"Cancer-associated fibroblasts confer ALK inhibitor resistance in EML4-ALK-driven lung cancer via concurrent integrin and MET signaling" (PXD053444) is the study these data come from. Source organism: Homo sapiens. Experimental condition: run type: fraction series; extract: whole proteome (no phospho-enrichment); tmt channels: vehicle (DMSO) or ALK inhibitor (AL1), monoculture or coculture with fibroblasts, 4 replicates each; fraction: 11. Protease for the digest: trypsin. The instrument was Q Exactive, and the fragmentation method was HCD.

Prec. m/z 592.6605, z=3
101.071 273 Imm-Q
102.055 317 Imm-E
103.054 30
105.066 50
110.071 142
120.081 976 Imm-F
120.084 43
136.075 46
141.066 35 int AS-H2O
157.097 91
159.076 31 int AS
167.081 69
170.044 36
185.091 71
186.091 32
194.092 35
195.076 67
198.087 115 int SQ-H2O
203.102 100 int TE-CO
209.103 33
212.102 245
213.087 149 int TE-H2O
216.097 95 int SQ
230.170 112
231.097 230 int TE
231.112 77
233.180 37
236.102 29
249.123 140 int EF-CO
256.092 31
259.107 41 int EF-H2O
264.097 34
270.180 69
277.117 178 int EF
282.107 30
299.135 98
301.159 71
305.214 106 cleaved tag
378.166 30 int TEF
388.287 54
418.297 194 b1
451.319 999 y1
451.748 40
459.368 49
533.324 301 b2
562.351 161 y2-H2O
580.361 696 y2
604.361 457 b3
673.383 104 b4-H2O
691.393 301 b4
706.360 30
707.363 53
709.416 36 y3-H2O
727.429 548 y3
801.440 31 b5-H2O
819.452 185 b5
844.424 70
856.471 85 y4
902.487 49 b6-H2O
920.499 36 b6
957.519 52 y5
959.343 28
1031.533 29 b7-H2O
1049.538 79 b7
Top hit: (+304.21)-IDASQTEFEK(+304.21)
Probability: 0.99
Mods: a TMTpro tag on the N-terminus and a TMTpro tag on K10; Molecular formula: C66[13C]14H128N14[15N]4O26; Theoretical neutral mass: 1774.9598 Da; Mass error: -0.1 ppm; Explained intensity: 79%; Cleavages seen: 9 of 9; Protein: Protein transport protein Sec31A (SEC31A, O94979); Protein's organism: Homo sapiens; Residues whose order the peaks leave open: none